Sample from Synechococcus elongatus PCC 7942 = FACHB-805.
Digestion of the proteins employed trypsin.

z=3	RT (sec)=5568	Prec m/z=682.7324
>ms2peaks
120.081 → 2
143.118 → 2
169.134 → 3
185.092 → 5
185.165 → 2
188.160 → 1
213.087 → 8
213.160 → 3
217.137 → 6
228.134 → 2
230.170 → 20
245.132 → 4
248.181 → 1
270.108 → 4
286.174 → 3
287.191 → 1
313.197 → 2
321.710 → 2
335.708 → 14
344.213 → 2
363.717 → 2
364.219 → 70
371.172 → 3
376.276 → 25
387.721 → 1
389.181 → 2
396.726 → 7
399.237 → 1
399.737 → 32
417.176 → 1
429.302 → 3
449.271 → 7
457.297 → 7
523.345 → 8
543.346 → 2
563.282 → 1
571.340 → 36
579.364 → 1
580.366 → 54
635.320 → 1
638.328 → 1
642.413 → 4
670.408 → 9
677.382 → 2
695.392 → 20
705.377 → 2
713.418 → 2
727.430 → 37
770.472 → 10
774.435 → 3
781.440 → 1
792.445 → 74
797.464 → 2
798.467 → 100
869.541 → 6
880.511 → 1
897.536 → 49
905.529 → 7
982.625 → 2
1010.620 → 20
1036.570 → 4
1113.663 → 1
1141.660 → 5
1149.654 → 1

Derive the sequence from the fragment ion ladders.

At charge 3+, a precursor m/z of 682.7324 gives a neutral mass of 2045.175 Da.

y series from the C-terminal end, starting value H2O + H+ (19.018):
y1 376.276: +357.258 = K(+229.16)
y2 523.345: +147.069 = F
y3 580.366: +57.021 = G
y4 695.392: +115.026 = D
y5 792.445: +97.053 = P
y6 905.529: +113.084 = L/I
y7 1036.570: +131.041 = M
y8 1149.654: +113.084 = L/I
Interval from the last y ion to the full peptide (MH+): 896.53 = an unassigned stretch

b-ion ladder, read starting at the N-terminus, from a single proton (1.007):
b1 287.191: +286.184 = G with the terminal +229.16
b2 344.213: +57.022 = G
b3 457.297: +113.084 = L/I
b4 571.340: +114.043 = N
b5 670.408: +99.068 = V
b6 727.430: +57.022 = G
b7 798.467: +71.037 = A
b8 897.536: +99.069 = V
b9 1010.620: +113.084 = L/I
b10 1141.660: +131.040 = M

Calculated mass 2045.175 Da; matched peptide [TMT6plex]-GGLNVGAVLMLPDGFK[TMT6plex]. Telling L from I takes more than these masses.

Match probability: 99%
Peak labels:
  120.081 imm(F)
  185.092 int PD-CO
  185.165 int VL-CO
  213.087 int PD
  213.160 int VL
  217.137 int LM-CO
  228.134 int LN
  230.170 cleaved tag
  245.132 int LM
  270.108 int PDG
  287.191 b1
  344.213 b2
  376.276 y1
  387.721 y5-H2O(2+)
  396.726 y5(2+)
  417.176 int PDGF
  429.302 a3
  457.297 b3
  523.345 y2
  543.346 a4
  571.340 b4
  580.366 y3
  642.413 a5
  670.408 b5
  677.382 y4-H2O
  695.392 y4
  727.430 b6
  770.472 a7
  774.435 y5-H2O
  781.440 b7-NH3
  792.445 y5
  798.467 b7
  869.541 a8
  880.511 y15(2+)
  897.536 b8
  905.529 y6
  982.625 a9
  1010.620 b9
  1036.570 y7
  1113.663 a10
  1141.660 b10
  1149.654 y8